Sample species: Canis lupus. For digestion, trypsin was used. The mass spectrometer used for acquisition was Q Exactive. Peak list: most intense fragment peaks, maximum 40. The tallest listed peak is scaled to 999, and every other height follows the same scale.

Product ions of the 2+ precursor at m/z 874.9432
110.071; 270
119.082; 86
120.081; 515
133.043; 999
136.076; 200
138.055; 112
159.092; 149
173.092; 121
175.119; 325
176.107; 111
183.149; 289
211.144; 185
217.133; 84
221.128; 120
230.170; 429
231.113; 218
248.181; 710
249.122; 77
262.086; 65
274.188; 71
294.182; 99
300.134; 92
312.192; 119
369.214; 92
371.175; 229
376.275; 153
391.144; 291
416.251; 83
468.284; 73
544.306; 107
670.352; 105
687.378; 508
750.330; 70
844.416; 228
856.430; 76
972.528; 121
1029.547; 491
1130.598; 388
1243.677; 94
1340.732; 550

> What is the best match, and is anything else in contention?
{"FTC(+57.02)PLTGVWPTNTVR": "very high, 99%"}

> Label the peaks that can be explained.
y1 = 175.119, y2 = 274.188, y6 = 687.378, y8 = 972.528, y9 = 1029.547, y10 = 1130.598, y11 = 1243.677, y12 = 1340.732, b2 = 249.122, y6-NH3 = 670.352, y7-NH3 = 856.430, b2-H2O = 231.113, b3-H2O = 391.144, a2 = 221.128, PL-CO internal = 183.149, PL internal = 211.144, TC(+57.02) internal = 262.086, PLT-H2O internal = 294.182, PLT internal = 312.192, PLTG internal = 369.214, C(+57.02)PL internal = 371.175, PLTGV internal = 468.284, immonium F = 120.081, immonium C(cam) = 133.043, immonium W = 159.092

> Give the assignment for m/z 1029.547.
m/z 1029.547 is assigned as y9, that is, the last 9 residues (GVWPTNTVR), charge 1+.

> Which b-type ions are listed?
b2.

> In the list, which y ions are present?
y1, y2, y6, y8, y9, y10, y11 and y12.